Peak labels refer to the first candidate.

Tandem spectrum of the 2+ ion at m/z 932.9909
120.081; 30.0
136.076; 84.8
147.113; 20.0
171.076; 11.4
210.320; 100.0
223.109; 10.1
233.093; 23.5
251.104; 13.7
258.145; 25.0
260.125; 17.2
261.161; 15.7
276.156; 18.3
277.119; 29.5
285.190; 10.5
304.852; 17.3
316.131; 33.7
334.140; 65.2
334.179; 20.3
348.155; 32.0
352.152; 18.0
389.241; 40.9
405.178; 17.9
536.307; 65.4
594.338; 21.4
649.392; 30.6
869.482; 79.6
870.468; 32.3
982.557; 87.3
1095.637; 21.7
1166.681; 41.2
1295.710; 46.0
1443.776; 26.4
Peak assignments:
  147.113 y1 +K
  276.156 y2 +E
  389.241 y3 +L
  536.307 y4 +F
  649.392 y5 +L
  869.482 y7 +GY
  982.557 y8 +L
  1095.637 y9 +L
  1166.681 y10 +A
  1295.710 y11 +E
  251.104 b2 +YS
  352.152 b3 +T
  258.145 y2-H2O
  233.093 b2-H2O
  334.140 b3-H2O
  405.178 b4-H2O
  223.109 a2
  260.125 STA internal
  261.161 LF internal
  277.119 FE internal
  348.155 AFE internal
  120.081 immonium F
  136.076 immonium Y
Match: YSTAFEALLGYLFLEK
Confidence in the match: 0.99
Mods: none
Chemical formula: C91H133N17O25
Intensity explained: 75%
Protein match: Mini-ribonuclease 3 (mrnC, O31418)
Protein positions: 101-116
Precursor neutral mass: 1863.967 Da
Order not fixed by the main ion series: Y1-S2, A4-F5, G10-Y11

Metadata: The biological material was derived from Bacillus subtilis subsp. subtilis str. 168. Enzyme used for proteolysis: trypsin. Instrument of acquisition: Q Exactive.